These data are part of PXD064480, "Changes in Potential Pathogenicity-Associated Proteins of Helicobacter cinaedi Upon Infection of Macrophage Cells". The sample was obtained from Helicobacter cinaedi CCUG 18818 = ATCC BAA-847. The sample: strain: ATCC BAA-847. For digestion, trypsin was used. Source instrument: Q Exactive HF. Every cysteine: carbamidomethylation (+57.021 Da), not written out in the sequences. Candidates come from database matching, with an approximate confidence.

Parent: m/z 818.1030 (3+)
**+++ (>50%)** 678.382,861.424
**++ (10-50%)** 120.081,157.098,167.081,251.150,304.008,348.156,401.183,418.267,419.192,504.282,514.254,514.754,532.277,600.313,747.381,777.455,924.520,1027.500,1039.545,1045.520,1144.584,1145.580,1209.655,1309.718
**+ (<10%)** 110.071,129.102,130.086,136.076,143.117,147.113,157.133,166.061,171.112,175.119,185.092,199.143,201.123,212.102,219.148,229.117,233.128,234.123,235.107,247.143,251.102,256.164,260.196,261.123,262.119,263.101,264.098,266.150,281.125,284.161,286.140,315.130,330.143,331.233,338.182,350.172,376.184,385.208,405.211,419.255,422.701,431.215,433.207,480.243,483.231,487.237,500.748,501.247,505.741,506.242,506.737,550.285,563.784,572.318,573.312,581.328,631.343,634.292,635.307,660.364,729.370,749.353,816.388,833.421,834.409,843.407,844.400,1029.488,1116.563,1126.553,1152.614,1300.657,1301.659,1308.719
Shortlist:
- IHSYVFNPSVVGLDFVPYSALK [high]
PTMs: none | Chemical formula: C118H174N26O31 | Precursor error: +1.4 ppm | Share of listed intensity explained: 82% | Bond coverage: 19 of 21 | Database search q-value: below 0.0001 | Source protein: Anthranilate phosphoribosyltransferase (trpD, A0AAI8MMU8) | Taxon: Helicobacter cinaedi | Measured neutral mass: 2451.287 Da
Fragment ions:
110.071 → H immonium
120.081 → F immonium
129.102 → y1-H2O
130.086 → y1-NH3
136.076 → Y immonium
143.117 → int. GL-CO
147.113 → y1
157.098 → int. VG
167.081 → int. PS-H2O
171.112 → int. GL
185.092 → int. PS
199.143 → int. VV
201.123 → y4-NH3++
212.102 → int. NP
219.148 → int. VF-CO
229.117 → int. LD
233.128 → int. PY-CO
234.123 → int. FN-CO
235.107 → int. DF-CO
247.143 → int. VF
251.102 → int. SY
251.150 → b2
256.164 → int. VVG
260.196 → y2
261.123 → int. PY
262.119 → int. FN
263.101 → int. DF
266.150 → int. PSV-H2O
284.161 → int. PSV
286.140 → int. GLD
330.143 → int. PYS-H2O
331.233 → y3
338.182 → b3
348.156 → int. PYS
350.172 → int. SYV
376.184 → int. LDF
385.208 → int. VGLD
418.267 → y4
419.192 → int. PYSA
422.701 → b7-NH3++
431.215 → b7++
433.207 → int. GLDF
483.231 → b4-H2O
501.247 → b4
514.254 → b9-H2O++
514.754 → b9-H2O++ M+1
532.277 → int. PYSAL
563.784 → b10-H2O++
572.318 → a5
581.328 → y5
600.313 → b5
660.364 → y6-H2O
678.382 → y6
729.370 → b6-H2O
747.381 → b6
777.455 → y7
843.407 → b7-H2O
844.400 → b7-NH3
861.424 → b7
924.520 → y8
1027.500 → b9-H2O
1039.545 → y9
1045.520 → b9
1144.584 → b10
1145.580 → b10 M+1
1209.655 → y11
1300.657 → b12
1308.719 → y12
1309.718 → y12 M+1